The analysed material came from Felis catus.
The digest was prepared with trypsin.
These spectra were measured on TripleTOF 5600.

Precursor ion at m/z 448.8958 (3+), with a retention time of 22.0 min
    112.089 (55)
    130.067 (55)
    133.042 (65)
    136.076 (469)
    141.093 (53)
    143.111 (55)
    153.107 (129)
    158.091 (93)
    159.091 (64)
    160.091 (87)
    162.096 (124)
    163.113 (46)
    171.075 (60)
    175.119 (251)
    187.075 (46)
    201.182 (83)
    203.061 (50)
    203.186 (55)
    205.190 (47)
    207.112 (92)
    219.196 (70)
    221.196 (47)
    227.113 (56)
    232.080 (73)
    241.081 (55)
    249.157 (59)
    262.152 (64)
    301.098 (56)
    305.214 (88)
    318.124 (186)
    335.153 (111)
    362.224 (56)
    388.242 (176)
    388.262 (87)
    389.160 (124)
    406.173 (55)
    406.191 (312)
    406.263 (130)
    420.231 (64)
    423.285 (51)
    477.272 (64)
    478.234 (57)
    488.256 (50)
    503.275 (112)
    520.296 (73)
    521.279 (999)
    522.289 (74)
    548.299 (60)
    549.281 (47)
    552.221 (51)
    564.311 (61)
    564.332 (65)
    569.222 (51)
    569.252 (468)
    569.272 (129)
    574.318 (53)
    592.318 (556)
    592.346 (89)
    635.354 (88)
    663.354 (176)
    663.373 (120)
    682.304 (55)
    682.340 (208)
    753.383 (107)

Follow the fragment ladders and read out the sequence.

Since the precursor at m/z 448.8958 has charge 3+, its neutral mass is 1343.666 Da.

y series read C-terminus first; origin at water plus a proton (19.018):
y1 175.119: +156.101 = R
y2 335.153: +160.034 = C(+57.02)
y3 406.191: +71.038 = A
y4 569.252: +163.061 = Y
y5 682.340: +113.088 = L/I
y6 753.383: +71.043 = A
Last y -> MH+ (whole peptide): 591.29 = residues not identified by this step

b series read N-terminus first; origin at a proton (1.007):
b1 406.263: +405.256 = T with the terminal +304.21
b2 521.279: +115.016 = D
b3 592.318: +71.039 = A
b4 663.354: +71.036 = A

matched_peptide = [+304.2054]-TDAALYAC[+57.0215]R; calculated_mass = 1343.681 Da. Caveat: nothing in these steps tells L from I.

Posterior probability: 99%
Peak annotations:
ion	m/z
b2	521.279
b3	592.318
Y immonium	136.076
y4	569.252
y3	406.191
y1	175.119
y5	682.340
y2-NH3	318.124
b4	663.354
b1	406.263
y3-NH3	389.160
b2-H2O	503.275
y2	335.153
y6	753.383
y1-NH3	158.091
tag ion	305.214
a3	564.332
C(cam) immonium	133.042
b3-H2O	574.318
y4-NH3	552.221